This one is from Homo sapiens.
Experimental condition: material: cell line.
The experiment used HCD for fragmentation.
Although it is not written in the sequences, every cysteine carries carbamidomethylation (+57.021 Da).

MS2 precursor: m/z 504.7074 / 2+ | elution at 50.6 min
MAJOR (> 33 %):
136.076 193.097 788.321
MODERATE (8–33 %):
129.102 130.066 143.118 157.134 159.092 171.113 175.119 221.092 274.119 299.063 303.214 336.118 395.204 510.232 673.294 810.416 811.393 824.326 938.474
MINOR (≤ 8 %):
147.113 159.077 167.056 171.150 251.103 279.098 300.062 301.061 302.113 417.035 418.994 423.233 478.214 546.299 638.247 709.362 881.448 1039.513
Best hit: GYDYDGYR (99%)
Precursor mass error: +1.8 ppm
Share of listed intensity explained: 61%
Bonds covered: 5 of 7
Precursor neutral mass: 1007.400 Da
Explained peaks:
m/z 136.08: immonium Y
m/z 175.12: y1
m/z 193.10: a2
m/z 221.09: b2
m/z 251.10: internal YD-CO
m/z 279.10: internal YD
m/z 336.12: b3
m/z 395.20: y3
m/z 510.23: y4
m/z 673.29: y5
m/z 788.32: y6